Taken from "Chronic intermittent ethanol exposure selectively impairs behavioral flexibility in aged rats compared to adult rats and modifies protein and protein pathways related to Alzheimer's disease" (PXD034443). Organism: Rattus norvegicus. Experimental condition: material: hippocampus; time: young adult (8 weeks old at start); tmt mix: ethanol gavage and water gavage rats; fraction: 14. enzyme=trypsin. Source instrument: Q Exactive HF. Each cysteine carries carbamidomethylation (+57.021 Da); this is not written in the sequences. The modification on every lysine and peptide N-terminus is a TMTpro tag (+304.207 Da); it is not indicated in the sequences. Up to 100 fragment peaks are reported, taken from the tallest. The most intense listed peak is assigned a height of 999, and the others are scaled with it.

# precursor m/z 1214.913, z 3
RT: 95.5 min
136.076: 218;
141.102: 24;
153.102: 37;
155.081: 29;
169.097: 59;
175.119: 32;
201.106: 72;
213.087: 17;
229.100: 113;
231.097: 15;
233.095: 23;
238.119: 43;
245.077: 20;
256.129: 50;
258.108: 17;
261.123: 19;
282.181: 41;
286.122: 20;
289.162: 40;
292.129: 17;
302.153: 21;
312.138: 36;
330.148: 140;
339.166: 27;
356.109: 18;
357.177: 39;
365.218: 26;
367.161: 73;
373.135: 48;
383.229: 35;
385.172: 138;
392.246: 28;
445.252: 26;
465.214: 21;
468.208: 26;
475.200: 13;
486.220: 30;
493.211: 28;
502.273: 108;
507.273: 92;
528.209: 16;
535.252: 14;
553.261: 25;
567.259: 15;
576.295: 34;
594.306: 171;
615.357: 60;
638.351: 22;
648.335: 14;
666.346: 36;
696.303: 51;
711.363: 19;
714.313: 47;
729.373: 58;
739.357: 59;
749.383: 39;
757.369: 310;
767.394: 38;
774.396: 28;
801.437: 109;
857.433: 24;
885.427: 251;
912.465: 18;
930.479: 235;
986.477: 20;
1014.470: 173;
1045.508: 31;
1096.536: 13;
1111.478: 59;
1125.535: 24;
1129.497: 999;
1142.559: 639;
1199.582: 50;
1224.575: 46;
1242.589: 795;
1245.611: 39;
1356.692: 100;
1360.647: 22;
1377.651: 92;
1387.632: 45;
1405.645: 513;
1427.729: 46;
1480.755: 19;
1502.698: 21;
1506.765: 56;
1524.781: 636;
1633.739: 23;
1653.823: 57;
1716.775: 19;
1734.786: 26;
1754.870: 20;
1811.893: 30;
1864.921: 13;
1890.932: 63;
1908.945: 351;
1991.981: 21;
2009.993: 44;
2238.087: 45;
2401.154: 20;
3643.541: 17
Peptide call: SDSYQEDIYPMTPGTEPALTPDEWLGGVNR (prob. 0.99)
Modifications: only the fixed ones
Calculated mass: 3641.7156 Da
Bond coverage: 27 of 29
Protein's organism: Rattus norvegicus
Neutral mass: 3641.717 Da
Stretches of unproven order: L19-T20, G27-V28
Peaks accounted for: b7 1129.50, b8 1242.59, y10 1142.56, y14 1524.78, b9 1405.65, y18 1908.95, b4 757.37, b5 885.43, y8 930.48, immonium Y 136.08, b6 1014.47, b3 594.31, int(PMT) 330.15, int(PGTE) 385.17, int(PM) 229.10, y7 801.44, y5 502.27, y12 1356.69, b2 507.27, a9 1377.65, int(PM-28) 201.11, y18-18 1890.93, y6 615.36, b7-18 1111.48, int(PA) 169.10, b4-18 739.36, a4 729.37, y15 1653.82, y14-18 1506.77, int(TPG) 256.13, int(QED) 373.14, b8-18 1224.58, y13 1427.73, y21 2238.09, b9-18 1387.63, y19 2009.99, int(TPG-18) 238.12, int(PAL) 282.18, y2 289.16, int(TPGT) 357.18, int(PMT-18) 312.14, int(PALT) 383.23, b3-18 576.30, y1 175.12, y9 1045.51, int(QEDI) 486.22, y17 1811.89, int(PG) 155.08, b1 392.25, int(YPMT) 493.21, b12 1734.79, y4 445.25, int(PGTEPA) 553.26, y10-17 1125.54, int(PA-28) 141.10, a5 857.43, b11 1633.74, int(MT) 233.10, y19-18 1991.98, b10 1502.70, y16 1754.87, a6 986.48, y22 2401.15, int(ED) 245.08, int(YP) 261.12, b12-18 1716.78, y8-18 912.47, int(QE) 258.11, int(YQ) 292.13, int(PD) 213.09, int(PDEW) 528.21, int(TE) 231.10